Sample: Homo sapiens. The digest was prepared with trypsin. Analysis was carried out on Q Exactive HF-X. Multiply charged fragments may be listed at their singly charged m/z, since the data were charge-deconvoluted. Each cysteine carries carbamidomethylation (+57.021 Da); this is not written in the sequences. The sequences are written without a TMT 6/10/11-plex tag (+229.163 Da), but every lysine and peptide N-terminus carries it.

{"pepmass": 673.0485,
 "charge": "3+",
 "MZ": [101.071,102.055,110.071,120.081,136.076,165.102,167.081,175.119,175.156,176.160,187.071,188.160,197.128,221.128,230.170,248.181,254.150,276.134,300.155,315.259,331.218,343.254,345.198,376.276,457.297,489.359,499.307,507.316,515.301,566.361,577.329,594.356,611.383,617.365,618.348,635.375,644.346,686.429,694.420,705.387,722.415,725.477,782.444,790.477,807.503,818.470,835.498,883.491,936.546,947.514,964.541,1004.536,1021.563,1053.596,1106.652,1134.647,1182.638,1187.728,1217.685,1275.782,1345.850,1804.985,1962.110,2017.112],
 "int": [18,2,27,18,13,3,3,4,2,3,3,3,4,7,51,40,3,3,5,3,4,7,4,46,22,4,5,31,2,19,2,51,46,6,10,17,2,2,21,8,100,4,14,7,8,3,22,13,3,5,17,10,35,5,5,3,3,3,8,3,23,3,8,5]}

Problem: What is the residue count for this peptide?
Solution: Number of residues: 13.

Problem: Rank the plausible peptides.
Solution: LNHQLEGLTFQMK
How sure: 99%

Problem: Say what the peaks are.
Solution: {"101.071": "immonium Q", "102.055": "immonium E", "110.071": "immonium H", "120.081": "immonium F", "187.071": "internal EG", "230.170": "tag ion", "276.134": "internal FQ", "300.155": "internal LEG", "315.259": "a1+", "343.254": "b1+", "376.276": "y1+", "457.297": "b2+", "507.316": "y2+", "566.361": "a3+", "577.329": "b3-NH3+", "594.356": "b3+", "617.365": "y3-H2O+", "618.348": "b9++", "635.375": "y3+", "694.420": "a4+", "705.387": "b4-NH3+", "722.415": "b4+", "782.444": "y4+", "807.503": "a5+", "818.470": "b5-NH3+", "835.498": "b5+", "883.491": "y5+", "936.546": "a6+", "947.514": "b6-NH3+", "964.541": "b6+", "1004.536": "b7-NH3+", "1021.563": "b7+", "1053.596": "y7+", "1106.652": "a8+", "1134.647": "b8+", "1182.638": "y8+", "1217.685": "b9-H2O+"}

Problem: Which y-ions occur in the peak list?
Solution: y1, y2, y3, y4, y5, y7 and y8.

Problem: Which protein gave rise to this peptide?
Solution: Apolipoprotein A-IV (APOA4, P06727), residues 234 to 246.

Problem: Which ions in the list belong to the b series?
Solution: b1, b2, b3, b4, b5, b6, b7, b8 and b9.

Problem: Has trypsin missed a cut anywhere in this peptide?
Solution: None present.